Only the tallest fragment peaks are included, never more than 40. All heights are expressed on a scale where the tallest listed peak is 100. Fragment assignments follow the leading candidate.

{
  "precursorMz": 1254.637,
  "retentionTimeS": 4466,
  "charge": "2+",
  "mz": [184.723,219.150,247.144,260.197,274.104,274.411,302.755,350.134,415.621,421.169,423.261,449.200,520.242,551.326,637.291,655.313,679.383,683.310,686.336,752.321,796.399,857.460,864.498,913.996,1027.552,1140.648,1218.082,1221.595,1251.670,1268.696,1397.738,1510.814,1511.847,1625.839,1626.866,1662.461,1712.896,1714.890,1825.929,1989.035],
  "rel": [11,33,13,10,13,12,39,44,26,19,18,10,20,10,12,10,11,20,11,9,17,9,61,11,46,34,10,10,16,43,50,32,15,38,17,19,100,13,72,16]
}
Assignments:
260.20	y2
423.26	y3
551.33	y4
679.38	y5
864.50	y6
1027.55	y7
1140.65	y8
1268.70	y9
1397.74	y10
1510.81	y11
1625.84	y12
1712.90	y13
1989.04	y15
247.14	b2
449.20	b4
520.24	b5
683.31	b6
796.40	b7
1251.67	y9-NH3
219.15	a2
655.31	a6
274.10	internal SDA
350.13	internal FSD
421.17	internal FSDA
Peptide: VFSDAYLSDLEQLYK(+57.02)QQYLK
Match probability: 90%
Modifications: carbamidomethylation on K15
Chemical formula: C116H174N26O36
Source protein: NADH dehydrogenase [ubiquinone] 1 alpha subcomplex subunit 10, mitochondrial (ND-42, P91929)
Position in protein: 259-278
Species: Drosophila melanogaster
Neutral mass: 2507.259 Da
Order taken from the database: V1-F2, S3-D4, L19-K20

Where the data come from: Species of origin: Drosophila melanogaster. Sample conditions: material: flight muscle. For digestion, trypsin was used. Instrument: Q Exactive HF, HCD.